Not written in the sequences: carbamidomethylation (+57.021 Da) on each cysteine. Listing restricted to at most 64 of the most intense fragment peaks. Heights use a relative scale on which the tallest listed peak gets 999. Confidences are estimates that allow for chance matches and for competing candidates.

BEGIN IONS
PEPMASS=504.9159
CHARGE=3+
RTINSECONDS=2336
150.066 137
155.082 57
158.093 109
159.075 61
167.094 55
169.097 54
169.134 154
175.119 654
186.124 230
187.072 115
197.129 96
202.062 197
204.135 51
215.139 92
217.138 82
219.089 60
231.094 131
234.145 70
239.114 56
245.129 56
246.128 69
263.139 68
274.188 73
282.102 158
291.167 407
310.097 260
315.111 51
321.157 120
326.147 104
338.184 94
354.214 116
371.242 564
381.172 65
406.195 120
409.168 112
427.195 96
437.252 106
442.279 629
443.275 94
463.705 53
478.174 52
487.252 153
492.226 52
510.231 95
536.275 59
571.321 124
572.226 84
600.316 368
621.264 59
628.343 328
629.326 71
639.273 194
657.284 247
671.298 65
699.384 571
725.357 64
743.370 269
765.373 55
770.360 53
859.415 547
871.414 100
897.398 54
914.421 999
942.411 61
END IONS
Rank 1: TSHTTELDGEAPVR
Probability: 99%
Monoisotopic mass: 1511.7216 Da
Error: +2.8 ppm
Cleavages seen: 10 of 13
Residues whose order the peaks leave open: T1-H3, T5-E6
Peak annotations:
914.421 → a9+
175.119 → y1+
442.279 → y4+
371.242 → y3+
628.343 → y6+
743.370 → y7+
657.284 → b6+
186.124 → y3++
639.273 → b6-H2O+
571.321 → y5+
354.214 → y3-NH3+
158.093 → y1-NH3+
326.147 → b3+
427.195 → b4+
510.231 → b5-H2O+
274.188 → y2+
725.357 → y7-H2O+
942.411 → b9+

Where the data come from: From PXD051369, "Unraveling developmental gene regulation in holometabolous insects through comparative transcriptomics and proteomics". In terms of species, the sample is from Bombyx mori. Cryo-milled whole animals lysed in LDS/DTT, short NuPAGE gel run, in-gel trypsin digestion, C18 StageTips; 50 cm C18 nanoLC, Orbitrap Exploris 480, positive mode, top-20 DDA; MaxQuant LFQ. Sample conditions: material: whole animal; time: pupa, day 3 post-pupation; stage: pupa. Digestion of the proteins employed trypsin. The instrument was Orbitrap Exploris 480, and the fragmentation method was HCD.